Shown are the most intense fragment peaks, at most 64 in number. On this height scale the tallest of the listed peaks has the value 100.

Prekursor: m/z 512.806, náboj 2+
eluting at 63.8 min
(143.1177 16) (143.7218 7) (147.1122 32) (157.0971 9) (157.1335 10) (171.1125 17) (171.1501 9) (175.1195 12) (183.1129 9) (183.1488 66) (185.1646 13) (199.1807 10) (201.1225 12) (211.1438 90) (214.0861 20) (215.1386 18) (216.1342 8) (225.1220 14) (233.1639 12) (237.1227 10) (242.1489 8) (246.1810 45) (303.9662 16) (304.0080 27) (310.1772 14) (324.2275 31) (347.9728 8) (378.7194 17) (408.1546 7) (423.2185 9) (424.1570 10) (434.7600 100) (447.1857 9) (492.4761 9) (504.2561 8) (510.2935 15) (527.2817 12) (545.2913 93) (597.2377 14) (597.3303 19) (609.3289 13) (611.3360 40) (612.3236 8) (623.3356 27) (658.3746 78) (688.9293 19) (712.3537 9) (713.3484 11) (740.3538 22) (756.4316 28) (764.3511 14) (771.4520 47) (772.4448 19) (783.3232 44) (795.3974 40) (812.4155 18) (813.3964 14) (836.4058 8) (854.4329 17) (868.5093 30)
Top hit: GVPLLPSDVK, confident, 99%
Mods: none
Elemental formula: C47H81N11O14
Calculated mass: 1023.5964 Da
Matched intensity: 37%
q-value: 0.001
Protein: Putative helicase MOV-10 (MOV10, Q0V8H6)
Location: 480-489
Organism: Bos taurus
Residues the ladder does not order: G1-V2, P6-D8
Peaks accounted for: {"y(1)": 147.1122, "y(2)": 246.1810, "y(5)": 545.2913, "y(6)": 658.3746, "y(7)": 771.4520, "y(8)": 868.5093, "y(8)++": 434.7600, "b(2)": 157.0971, "y(5)-H2O": 527.2817, "internal-PLL": 324.2275, "internal-PLLPSD": 623.3356}

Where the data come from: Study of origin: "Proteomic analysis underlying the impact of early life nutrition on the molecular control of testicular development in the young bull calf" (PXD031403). Sample origin: Bos taurus. Conditions of this sample: material: testes parenchyma. For digestion, trypsin was used. Instrument: Q Exactive, HCD.